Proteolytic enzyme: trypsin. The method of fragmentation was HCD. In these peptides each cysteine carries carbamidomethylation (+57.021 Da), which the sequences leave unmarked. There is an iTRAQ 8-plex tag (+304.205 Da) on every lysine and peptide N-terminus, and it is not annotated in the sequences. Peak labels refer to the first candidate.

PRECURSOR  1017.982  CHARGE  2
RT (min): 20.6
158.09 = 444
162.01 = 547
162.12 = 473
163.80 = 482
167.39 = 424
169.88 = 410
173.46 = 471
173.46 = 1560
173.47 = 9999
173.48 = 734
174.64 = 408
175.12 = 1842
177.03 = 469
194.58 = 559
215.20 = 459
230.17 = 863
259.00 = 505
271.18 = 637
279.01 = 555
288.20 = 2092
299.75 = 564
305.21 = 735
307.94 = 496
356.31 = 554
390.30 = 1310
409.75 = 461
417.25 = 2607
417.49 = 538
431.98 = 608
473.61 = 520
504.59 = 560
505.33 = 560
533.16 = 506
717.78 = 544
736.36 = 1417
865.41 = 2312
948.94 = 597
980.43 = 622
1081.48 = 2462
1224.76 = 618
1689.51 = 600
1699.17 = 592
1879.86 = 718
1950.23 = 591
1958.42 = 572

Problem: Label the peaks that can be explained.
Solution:
158.09,y1-NH3+
175.12,y1+
271.18,y2-NH3+
288.20,y2+
305.21,intact tag
390.30,a1+
417.25,y3+
505.33,b2+
736.36,y6+
865.41,y7+
980.43,y8+
1081.48,y9+

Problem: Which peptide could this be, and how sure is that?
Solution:
1. ISGNYDTDEGFDELR (99%)